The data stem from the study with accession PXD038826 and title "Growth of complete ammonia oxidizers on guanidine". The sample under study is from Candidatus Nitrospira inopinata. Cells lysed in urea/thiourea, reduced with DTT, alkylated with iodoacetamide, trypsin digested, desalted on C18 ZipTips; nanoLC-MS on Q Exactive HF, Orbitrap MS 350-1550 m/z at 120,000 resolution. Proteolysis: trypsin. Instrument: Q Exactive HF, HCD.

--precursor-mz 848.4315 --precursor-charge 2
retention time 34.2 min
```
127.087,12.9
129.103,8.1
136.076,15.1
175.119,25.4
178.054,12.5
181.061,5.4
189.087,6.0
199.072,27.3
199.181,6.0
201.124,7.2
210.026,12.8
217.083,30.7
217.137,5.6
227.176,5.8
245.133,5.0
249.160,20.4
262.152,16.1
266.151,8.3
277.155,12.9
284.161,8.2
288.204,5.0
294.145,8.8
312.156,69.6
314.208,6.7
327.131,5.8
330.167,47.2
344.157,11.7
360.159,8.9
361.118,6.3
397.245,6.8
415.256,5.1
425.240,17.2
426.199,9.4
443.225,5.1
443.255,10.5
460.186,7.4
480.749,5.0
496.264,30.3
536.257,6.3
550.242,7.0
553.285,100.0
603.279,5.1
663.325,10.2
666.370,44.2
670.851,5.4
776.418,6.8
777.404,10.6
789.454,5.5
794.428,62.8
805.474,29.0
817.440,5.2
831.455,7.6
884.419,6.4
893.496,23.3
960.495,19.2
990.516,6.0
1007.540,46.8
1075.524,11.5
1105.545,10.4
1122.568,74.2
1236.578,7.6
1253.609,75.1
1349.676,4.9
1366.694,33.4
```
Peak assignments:
- 175.119: y1
- 189.087: a2
- 199.072: b2-H2O
- 199.181: int(IL-CO)
- 201.124: int(SI)
- 217.083: b2
- 217.137: int(LM-CO)
- 227.176: int(IL)
- 245.133: int(LM)
- 262.152: y2
- 312.156: b3-H2O
- 314.208: int(SIL)
- 330.167: b3
- 360.159: int(LMD)
- 361.118: int(MDN)
- 415.256: a4
- 425.240: b4-H2O
- 443.255: b4
- 460.186: int(MDNV)
- 496.264: y4
- 536.257: y5-NH3
- 553.285: y5
- 666.370: y6
- 776.418: y7-H2O
- 777.404: y7-NH3
- 794.428: y7
- 884.419: b8-H2O
- 893.496: y8
- 990.516: y9-NH3
- 1007.540: y9
- 1105.545: y10-NH3
- 1122.568: y10
- 1236.578: y11-NH3
- 1253.609: y11
- 1349.676: y12-NH3
- 1366.694: y12
Proposed peptide: ESILMDNVQIGPHSR, high
PTMs: none | Bond coverage: 12 of 14 | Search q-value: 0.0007 | From protein: Glucose-1-phosphate adenylyltransferase (glgC, A0A0S4KXV4) | Protein positions: 346-360 | Observed mass: 1694.848 Da